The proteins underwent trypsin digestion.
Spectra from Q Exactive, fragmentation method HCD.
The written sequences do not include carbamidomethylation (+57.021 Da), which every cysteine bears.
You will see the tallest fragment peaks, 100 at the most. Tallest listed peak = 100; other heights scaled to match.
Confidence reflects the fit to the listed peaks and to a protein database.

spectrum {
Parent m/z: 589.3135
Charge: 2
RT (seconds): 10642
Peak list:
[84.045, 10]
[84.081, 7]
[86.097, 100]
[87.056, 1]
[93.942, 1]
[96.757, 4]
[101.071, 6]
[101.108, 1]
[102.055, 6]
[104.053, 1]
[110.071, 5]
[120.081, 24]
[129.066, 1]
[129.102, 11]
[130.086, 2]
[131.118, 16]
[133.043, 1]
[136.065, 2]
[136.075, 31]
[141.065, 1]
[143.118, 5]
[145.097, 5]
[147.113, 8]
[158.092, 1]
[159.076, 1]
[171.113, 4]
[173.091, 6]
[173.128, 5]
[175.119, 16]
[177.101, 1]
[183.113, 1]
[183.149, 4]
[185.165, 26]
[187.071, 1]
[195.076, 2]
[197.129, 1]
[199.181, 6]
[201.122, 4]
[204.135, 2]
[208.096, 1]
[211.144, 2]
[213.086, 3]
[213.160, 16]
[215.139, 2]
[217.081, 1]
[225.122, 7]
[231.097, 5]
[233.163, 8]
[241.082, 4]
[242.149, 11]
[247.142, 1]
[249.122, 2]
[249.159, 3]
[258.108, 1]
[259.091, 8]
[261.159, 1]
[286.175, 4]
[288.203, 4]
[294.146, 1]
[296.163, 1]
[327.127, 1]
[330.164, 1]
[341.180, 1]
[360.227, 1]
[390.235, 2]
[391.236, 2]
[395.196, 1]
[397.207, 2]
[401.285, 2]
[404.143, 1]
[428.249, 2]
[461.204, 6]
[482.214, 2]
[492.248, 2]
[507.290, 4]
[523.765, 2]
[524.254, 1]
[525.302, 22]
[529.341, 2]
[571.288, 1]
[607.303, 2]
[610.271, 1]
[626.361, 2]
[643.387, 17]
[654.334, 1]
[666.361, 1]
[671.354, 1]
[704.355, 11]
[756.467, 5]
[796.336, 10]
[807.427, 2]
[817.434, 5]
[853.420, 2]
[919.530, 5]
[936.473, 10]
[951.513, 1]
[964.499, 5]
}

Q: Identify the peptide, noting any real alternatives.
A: EEYINQLIR
How sure: 99%
Could also be: none close

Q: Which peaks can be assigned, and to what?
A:
imm. E-H2O 84.045
imm. L/I 86.097
imm. N 87.056
imm. Q 101.071
a1 102.055
imm. Y 136.075
y1-NH3 158.092
y1 175.119
a2 231.097
b2-H2O 241.082
b2 259.091
y2 288.203
y3 401.285
b3-H2O 404.143
y4 529.341
y5-NH3 626.361
y5 643.387
y6 756.467
y7 919.530
Further peaks fit a co-eluting peptide: LVFLGEQSVGK, charge 2, m/z 588.84; its peaks: y1 147.113, y2 204.135, b2 213.160, b3 360.227, y4 390.235, y7 704.355, y8 817.434, y9 964.499